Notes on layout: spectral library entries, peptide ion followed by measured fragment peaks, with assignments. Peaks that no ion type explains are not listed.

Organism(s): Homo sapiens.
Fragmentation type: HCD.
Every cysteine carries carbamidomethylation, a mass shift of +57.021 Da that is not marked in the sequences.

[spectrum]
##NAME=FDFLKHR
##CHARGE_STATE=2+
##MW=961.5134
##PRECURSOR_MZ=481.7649
#mz	I(rel)	label
120.0813	999	Imm-F
175.1194	432	y1
233.1652	134	internal FL-CO
235.1081	301	a2
242.1868	44	internal LK
261.1603	42	internal FL
263.1032	492	b2
277.1828	52	y4++
294.1678	37	y2-H2O
295.1505	41	y2-NH3
312.1784	527	y2
350.7169	714	y5++
376.1871	26	internal DFL
382.1776	22	a3
399.2258	33	y6-H2O++
399.7187	46	y6-NH3++
408.2303	418	y6++
410.1715	343	b3
423.2467	30	y3-NH3
440.2735	825	y3
472.7596	132	prec-H2O++
495.2621	39	a4
523.2565	39	b4
536.3340	30	y4-NH3
553.3583	584	y4
683.4007	40	y5-NH3
700.4262	611	y5
770.3992	115	b6-H2O
798.4306	30	y6-NH3
815.4534	337	y6
Confidence: very strong

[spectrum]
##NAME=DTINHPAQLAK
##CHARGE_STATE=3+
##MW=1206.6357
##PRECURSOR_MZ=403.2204
#mz	I(rel)	label
110.0718	266	Imm-H
129.1027	277	y1-H2O
130.0867	202	y1-NH3
147.1132	263	y1
189.0874	568	a2
217.0825	213	b2
218.1500	163	y2
297.1555	151	internal PAQ
314.1953	217	y6++
365.1935	163	internal INH
382.7242	299	y7++
410.2388	96	internal PAQL
431.2353	124	y8-NH3++
439.7466	440	y8++
481.2781	91	internal PAQLA
487.7758	171	y9-NH3++
496.2888	396	y9++
530.3314	131	y5
627.3831	999	y6
764.4440	110	y7
Confidence: very strong